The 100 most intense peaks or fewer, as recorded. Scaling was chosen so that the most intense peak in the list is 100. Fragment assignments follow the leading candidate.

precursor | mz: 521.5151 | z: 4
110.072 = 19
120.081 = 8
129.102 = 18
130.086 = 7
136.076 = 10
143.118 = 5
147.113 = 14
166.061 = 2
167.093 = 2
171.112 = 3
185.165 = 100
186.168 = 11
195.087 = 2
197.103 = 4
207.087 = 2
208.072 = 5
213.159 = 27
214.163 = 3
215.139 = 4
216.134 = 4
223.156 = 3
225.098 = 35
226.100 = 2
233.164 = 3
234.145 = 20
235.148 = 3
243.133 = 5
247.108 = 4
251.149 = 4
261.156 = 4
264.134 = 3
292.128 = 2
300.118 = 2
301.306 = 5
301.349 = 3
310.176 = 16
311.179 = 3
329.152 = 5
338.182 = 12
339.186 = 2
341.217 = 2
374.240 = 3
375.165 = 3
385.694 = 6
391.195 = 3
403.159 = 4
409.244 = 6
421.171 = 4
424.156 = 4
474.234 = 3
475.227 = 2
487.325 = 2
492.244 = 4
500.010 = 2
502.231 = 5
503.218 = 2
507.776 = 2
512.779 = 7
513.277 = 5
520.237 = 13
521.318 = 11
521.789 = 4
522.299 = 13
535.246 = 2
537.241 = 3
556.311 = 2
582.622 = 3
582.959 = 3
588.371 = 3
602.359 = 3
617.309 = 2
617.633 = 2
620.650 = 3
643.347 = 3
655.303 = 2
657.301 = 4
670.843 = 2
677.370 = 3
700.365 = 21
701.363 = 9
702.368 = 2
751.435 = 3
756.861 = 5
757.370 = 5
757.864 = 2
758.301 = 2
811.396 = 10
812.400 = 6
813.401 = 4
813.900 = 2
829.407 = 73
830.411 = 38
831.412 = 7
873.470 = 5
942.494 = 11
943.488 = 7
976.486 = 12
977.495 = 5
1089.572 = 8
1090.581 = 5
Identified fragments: y1 +K 147.113, y2 +S 234.145, y6 657.301, y6 2+ 329.152, y7 2+ +L 385.694, y10 2+ +PSD 535.246, y15 3+ 582.622, b2 +SH 225.098, b3 +L 338.182, b8 2+ 507.776, b9 2+ +P 556.311, b16 3+ 617.309, y1-H2O 129.102, y1-NH3 130.086, y2-H2O 216.134, y4-NH3 2+ 195.087, y5-H2O 502.231, y5-NH3 503.218, b2-H2O 207.087, a2 197.103, int PSD 300.118, int HNGD 424.156, immonium H 110.072, immonium F 120.081, immonium Y 136.076, b2 M+1 226.100, y2 M+1 235.148, b3 M+1 339.186, y15 3+ M+1 582.959
Sequence: SHLPYRFLPSDLHNGDSK, 0.99
Molecular formula: C93H139N27O28
Calculated monoisotopic mass: 2082.0283 Da
Intensity explained: 26%
Bond coverage: 8 of 17
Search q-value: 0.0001
From protein: Sulfotransferase 4A1 (Sult4a1, P63046)
Protein positions: 110-127
Further peaks fit a co-eluting peptide: VIEGSFVYK/2 at m/z 521.29, with b2 213.159, y2 310.176, y3 409.244, y5 643.347, y6 700.365, y7 829.407, y8 942.494

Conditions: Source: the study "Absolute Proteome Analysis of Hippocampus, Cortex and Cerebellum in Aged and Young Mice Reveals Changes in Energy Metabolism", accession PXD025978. Source organism: Mus musculus. The sample: strain: C57BL/10J; extract: SDS lysate, MED FASP LysC and trypsin digest. Protease: trypsin. Spectra were recorded on Q Exactive HF using HCD fragmentation.